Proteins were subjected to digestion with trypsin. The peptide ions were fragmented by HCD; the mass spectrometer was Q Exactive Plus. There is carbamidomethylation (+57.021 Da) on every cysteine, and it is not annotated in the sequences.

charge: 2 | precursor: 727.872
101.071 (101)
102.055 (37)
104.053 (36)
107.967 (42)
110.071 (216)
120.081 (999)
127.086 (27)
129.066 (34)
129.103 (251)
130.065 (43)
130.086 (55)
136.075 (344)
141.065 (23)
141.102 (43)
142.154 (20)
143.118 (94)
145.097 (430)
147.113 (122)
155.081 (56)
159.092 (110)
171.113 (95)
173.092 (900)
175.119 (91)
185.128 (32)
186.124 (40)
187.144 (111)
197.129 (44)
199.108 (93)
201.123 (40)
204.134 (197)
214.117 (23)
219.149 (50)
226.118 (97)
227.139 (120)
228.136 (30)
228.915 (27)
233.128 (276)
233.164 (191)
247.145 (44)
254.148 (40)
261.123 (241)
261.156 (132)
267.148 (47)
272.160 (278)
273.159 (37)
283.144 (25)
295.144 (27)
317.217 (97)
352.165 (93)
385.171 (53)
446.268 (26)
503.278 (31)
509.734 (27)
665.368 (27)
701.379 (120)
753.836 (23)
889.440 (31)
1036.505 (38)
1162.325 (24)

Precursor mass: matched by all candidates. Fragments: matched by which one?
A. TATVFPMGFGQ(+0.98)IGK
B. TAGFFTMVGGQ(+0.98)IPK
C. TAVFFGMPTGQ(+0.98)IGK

C fits best. Counting the matched b and y ions gives 6 for A, 2 for B and 9 for C.

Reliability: 98%
Fragment assignments: 104.053 is immonium M | 120.081 is immonium F | 129.103 is y1-H2O | 130.086 is y1-NH3 | 143.118 is internal AV-CO | 145.097 is a2 | 147.113 is y1 | 155.081 is b2-H2O | 171.113 is internal AV | 173.092 is b2 | 186.124 is y2-H2O | 199.108 is internal PT | 204.134 is y2 | 219.149 is internal VF-CO | 247.145 is internal VF | 254.148 is b3-H2O | 267.148 is internal FF-CO | 272.160 is b3 | 295.144 is internal FF | 317.217 is y3 | 352.165 is internal FFG | 385.171 is internal PTGQ(+0.98) | 503.278 is y5 | 701.379 is y7 | 889.440 is y9 | 1036.505 is y10